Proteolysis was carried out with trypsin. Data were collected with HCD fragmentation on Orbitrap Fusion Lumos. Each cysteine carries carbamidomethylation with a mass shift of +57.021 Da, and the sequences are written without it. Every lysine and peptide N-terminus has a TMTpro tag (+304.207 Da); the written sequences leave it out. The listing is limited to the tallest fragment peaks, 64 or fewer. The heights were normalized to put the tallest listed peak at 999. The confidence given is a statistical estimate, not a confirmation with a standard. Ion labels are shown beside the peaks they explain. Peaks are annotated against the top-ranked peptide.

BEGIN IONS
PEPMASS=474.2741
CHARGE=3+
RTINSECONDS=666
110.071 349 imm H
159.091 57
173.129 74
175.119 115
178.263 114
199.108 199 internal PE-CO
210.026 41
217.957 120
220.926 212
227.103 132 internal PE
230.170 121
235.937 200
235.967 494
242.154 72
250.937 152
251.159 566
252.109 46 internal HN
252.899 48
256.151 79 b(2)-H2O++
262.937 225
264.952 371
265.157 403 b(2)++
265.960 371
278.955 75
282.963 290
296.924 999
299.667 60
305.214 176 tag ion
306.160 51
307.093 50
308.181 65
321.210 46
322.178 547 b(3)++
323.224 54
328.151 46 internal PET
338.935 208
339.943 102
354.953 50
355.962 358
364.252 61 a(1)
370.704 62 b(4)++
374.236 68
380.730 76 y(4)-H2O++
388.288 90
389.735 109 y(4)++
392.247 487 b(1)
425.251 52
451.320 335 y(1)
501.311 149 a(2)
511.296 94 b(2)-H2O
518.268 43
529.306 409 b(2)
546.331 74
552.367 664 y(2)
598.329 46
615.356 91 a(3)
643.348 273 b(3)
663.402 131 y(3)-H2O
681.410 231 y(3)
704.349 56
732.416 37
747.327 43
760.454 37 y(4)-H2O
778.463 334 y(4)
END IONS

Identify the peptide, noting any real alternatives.
SHNPETK (prob. 0.99)

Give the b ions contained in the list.
b1, b2, b3 and b4.

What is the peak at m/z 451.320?
The signal at m/z 451.320 corresponds to y(1), namely the last residue (K), charge 1+.